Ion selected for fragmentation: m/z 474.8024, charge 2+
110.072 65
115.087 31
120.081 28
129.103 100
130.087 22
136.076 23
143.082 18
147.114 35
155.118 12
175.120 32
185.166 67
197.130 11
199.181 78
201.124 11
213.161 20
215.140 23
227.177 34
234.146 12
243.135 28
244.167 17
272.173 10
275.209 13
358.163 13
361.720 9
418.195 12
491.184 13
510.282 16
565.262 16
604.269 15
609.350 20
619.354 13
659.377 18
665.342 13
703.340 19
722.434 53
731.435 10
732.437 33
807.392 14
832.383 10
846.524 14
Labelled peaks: {"175.120": "y1 +R", "272.173": "y2 +P", "510.282": "y4 +TH", "609.350": "y5 +V", "722.434": "y6 +L", "361.720": "y6^2", "227.177": "b2 +II", "199.181": "a2", "110.072": "immonium H"}
Likeliest peptide: IILVTHPR, secure, 98%
Modified residues: none; Theoretical neutral mass: 947.5916 Da; Precursor mass error: -1.5 ppm; Explained intensity: 32%; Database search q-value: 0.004

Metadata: Cleaved with trypsin. Fragmentation technique: HCD.